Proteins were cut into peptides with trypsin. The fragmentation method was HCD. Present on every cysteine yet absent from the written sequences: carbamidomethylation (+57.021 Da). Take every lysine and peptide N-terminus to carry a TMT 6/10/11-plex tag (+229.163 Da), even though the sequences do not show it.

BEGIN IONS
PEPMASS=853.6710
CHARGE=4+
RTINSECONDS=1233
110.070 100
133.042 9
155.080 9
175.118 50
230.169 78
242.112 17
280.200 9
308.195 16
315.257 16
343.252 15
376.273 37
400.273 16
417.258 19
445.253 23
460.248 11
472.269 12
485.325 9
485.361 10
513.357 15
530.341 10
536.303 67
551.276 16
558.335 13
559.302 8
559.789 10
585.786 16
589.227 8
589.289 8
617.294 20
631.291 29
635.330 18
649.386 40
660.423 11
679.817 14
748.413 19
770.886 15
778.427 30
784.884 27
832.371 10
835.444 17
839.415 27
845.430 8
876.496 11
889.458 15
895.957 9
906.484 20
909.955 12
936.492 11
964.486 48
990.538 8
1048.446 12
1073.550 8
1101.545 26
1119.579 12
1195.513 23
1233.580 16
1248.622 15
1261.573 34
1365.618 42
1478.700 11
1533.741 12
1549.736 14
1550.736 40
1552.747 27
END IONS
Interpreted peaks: 110.070 imm. H | 133.042 imm. C(cam) | 155.080 int. PG | 230.169 tag ion | 242.112 int. PGS | 308.195 int. PPL | 376.273 y1 | 445.253 int. PPLH | 472.269 b2 | 536.303 y2 | 551.276 b7²⁺ | 558.335 int. PPLHI | 589.227 int. PGSMSE | 631.291 b8²⁺ | 635.330 b3 | 649.386 y3 | 679.817 b9²⁺ | 748.413 b4 | 778.427 y4 | 784.884 b11²⁺ | 835.444 b5 | 889.458 y5-NH3 | 906.484 y5 | 909.955 b13²⁺ | 936.492 a6 | 964.486 b6 | 1073.550 a7 | 1101.545 b7 | 1233.580 a8 | 1261.573 b8 | 1478.700 y11-H2O
Candidate: QNYLSEHCPPLHIPGSMSEVQELCK - 99%
Monoisotopic mass: 3410.6827 Da
Bonds covered: 15 of 24
Measured neutral mass: 3410.655 Da
Residues whose order the peaks leave open: Q1-N2, P10-L11, H12-I13, P14-V20
Apparently also in the isolation window: IGIFSENEEVADR (2+, m/z 854.43): 175.118 y1 | 400.273 b2 | 460.248 y4 | 513.357 b3 | 589.289 y5 | 660.423 b4 | 832.371 y7 | 876.496 b6 | 990.538 b7 | 1048.446 y9 | 1119.579 b8 | 1195.513 y10 | 1248.622 b9 | 1365.618 y12